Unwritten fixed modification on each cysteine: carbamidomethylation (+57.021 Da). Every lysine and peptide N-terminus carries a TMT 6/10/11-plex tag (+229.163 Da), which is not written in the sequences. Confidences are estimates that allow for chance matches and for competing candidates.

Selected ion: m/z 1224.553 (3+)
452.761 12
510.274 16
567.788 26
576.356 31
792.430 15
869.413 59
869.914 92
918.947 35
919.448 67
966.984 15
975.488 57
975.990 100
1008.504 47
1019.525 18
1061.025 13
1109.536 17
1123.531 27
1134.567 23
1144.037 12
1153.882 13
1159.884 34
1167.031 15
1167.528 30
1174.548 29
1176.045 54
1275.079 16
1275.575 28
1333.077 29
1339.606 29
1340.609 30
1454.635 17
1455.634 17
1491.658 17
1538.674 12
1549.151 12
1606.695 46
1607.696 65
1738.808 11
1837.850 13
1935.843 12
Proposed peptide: DKSDDDQSTTADVLS[+79.9663]TDTDDSETDAEK [possible] / DKSDDDQSTTADVLST[+79.9663]DTDDSETDAEK [unlikely]
These differ only in where the modification sits.
Taxon: Plasmodium falciparum | Neutral mass: 3670.637 Da
What each peak is (first sequence): 975.990 (b14++ isotope), 869.914 (b12++ isotope), 919.448 (b13++ isotope), 869.413 (b12++), 975.488 (b14++), 1008.504 (y7+), 918.947 (b13++), 576.356 (y3+), 1167.528 (b17++ isotope), 1340.609 (y10+ isotope), 1339.606 (y10+), 1123.531 (y8+), 567.788 (b6++), 1134.567 (b6+), 1455.634 (y11+ isotope), 1454.635 (y11+), 510.274 (b5++), 792.430 (y5+), 1167.031 (b17++), 966.984 (b14-NH3++), 452.761 (b4++)

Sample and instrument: Sampled organism(s): Plasmodium falciparum 3D7. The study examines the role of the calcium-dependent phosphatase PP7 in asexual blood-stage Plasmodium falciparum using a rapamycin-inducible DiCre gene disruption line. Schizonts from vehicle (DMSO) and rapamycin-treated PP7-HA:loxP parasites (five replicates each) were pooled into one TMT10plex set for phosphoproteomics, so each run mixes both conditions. Sample conditions: strain: 3D7 DiCre PP7-HA:loxP; material: schizonts (saponin-lysed parasite pellet); medium: RPMI 1640 with Albumax II in human erythrocytes; extract: SMOAC phosphopeptide enrichment, basic reversed-phase fractionation; tmt channels: vehicle (DMSO) vs rapamycin-induced PP7 disruption, 5 each; fraction: fraction 4. Peptides were generated by digestion with trypsin. For these measurements the instrument was Orbitrap Eclipse and fragmentation was done by CID.